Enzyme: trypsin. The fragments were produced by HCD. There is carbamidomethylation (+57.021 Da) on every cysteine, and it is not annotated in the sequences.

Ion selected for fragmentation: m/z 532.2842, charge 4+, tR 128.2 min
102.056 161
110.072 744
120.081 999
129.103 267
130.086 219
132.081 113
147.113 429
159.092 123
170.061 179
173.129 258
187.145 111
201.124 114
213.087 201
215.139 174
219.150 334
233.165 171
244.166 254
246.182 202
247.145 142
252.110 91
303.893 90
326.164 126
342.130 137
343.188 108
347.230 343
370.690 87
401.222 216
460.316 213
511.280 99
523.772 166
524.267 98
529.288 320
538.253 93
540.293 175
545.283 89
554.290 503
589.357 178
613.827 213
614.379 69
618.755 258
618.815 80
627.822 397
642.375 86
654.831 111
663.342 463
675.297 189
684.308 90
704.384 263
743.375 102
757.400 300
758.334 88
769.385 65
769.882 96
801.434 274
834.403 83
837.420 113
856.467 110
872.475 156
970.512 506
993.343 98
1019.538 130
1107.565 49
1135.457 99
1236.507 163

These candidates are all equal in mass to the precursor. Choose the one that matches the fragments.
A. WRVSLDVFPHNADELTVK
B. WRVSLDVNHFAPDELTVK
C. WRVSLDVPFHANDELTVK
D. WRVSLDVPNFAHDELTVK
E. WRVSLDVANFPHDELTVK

Answer: B
Per candidate, the matched b and y ions number 13 for A, 21 for B, 13 for C, 13 for D and 13 for E.

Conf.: confident, 99%
Labelled peaks:
147.113 y1
246.182 y2
347.230 y3
460.316 y4
589.357 y5
704.384 y6
801.434 y7
401.222 y7²⁺
872.475 y8
1019.538 y9
343.188 b2
529.288 b4
642.375 b5
757.400 b6
856.467 b7
970.512 b8
1107.565 b9
554.290 b9²⁺
627.822 b10²⁺
663.342 b11²⁺
769.385 b13²⁺
129.103 y1-H2O
130.086 y1-NH3
326.164 b2-NH3
511.280 b4-H2O
370.690 b6-NH3²⁺
545.283 b9-H2O²⁺
618.815 b10-H2O²⁺
654.831 b11-NH3²⁺
614.379 a5
173.129 internal SL-CO
187.145 internal LT-CO
201.124 internal SL
213.087 internal PD
215.139 internal LT
252.110 internal NH
342.130 internal PDE
102.056 Imm-E
110.072 Imm-H
120.081 Imm-F
159.092 Imm-W
769.882 b13²⁺ M+1